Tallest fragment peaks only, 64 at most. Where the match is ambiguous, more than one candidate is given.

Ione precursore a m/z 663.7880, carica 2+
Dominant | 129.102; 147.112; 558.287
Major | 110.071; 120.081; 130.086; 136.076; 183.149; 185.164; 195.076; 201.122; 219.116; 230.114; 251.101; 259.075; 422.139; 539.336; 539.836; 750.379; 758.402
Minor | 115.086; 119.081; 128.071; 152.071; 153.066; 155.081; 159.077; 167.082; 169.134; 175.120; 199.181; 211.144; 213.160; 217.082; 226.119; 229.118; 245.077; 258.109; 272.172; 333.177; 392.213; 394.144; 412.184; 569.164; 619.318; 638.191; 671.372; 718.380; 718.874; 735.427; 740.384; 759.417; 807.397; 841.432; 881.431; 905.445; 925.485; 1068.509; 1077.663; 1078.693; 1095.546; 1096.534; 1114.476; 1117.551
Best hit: (-17.03)-QM(+15.99)YM(+15.99)SLPQGEK
Posterior probability: 99%
Could also be: none
Modifications: cyclisation to pyroglutamate on the N-terminus, oxidation on M2 and oxidation on M4 | Elemental formula: C56H87N13O20S2 | Monoisotopic mass: 1325.5632 Da | Precursor error: -1.3 ppm | Explained intensity: 40% | Cleavages seen: 7 of 10 | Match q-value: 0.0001 | Precursor neutral mass: 1325.561 Da | Residues whose order the peaks leave open: Q1-M2, P7-Q8, G9-E10
What each peak is: y1 +K (147.112) | y3 +GE (333.177) | y5 +PQ (558.287) | y6 +L (671.372) | y7 +S (758.402) | y8 +M(+15.99) (905.445) | y9 +Y (1068.509) | b2 +(-17.03)-QM(+15.99) (259.075) | b3 +Y (422.139) | b4 +M(+15.99) (569.164) | y1-H2O (129.102) | y1-NH3 (130.086) | y7-H2O (740.384) | b2-CH4SO (195.076) | b5-H2O (638.191) | a3 (394.144) | PQGE internal (412.184) | imm Y (136.076)

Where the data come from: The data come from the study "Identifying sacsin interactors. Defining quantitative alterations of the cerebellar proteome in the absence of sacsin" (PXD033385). The study covers Homo sapiens and Mus musculus. Recorded for this sample: strain: C57BL/6; material: cerebellum; genotype: wild type; extract: whole tissue lysate (8 M urea); method: Orbitrap Exploris 480. The proteins were cleaved with trypsin. Ions fragmented via HCD.